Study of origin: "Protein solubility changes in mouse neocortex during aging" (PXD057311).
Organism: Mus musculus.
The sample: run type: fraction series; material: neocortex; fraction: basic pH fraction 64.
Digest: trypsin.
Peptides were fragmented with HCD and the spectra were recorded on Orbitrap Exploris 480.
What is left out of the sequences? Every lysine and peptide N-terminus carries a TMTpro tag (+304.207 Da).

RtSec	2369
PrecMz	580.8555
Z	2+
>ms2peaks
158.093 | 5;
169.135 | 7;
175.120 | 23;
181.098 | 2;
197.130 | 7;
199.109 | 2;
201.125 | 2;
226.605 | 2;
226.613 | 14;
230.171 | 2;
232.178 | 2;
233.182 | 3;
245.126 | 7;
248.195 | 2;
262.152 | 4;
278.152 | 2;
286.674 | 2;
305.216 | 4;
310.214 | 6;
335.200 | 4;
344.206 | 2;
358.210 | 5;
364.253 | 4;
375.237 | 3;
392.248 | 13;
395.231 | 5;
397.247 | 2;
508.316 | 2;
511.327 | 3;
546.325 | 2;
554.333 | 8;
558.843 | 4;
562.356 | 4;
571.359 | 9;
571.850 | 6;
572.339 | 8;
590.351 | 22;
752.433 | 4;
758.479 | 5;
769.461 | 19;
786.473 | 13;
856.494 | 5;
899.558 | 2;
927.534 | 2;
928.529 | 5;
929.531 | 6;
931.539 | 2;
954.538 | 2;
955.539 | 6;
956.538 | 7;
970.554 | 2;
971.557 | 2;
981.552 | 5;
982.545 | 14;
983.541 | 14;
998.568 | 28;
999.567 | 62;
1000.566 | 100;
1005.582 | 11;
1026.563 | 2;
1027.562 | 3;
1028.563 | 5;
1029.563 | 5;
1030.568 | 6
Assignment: SPTPVLSR - very likely, 95%
Theoretical neutral mass: 1159.6886 Da
Error: +6.8 ppm
Intensity explained: 34%
Bond coverage: 5 of 7
Order taken from the database: P2-T3, P4-V5
Assigned peaks: y1 175.120; y2 262.152; y3 375.237; y5 571.359; y7 769.461; b1 392.248; b3 590.351; b5 786.473; b6 899.558; y1-17 158.093; y2-17 245.126; y3-17 358.210; y5-17 554.333; y7-17 752.433; a1 364.253; a3 562.356; a5 758.479; p-18^2 571.850; p-17^2 572.339; int(PVL) 310.214; int(PTPV) 395.231; int(PVLS) 397.247; int(PTPVL) 508.316; whole tag 305.216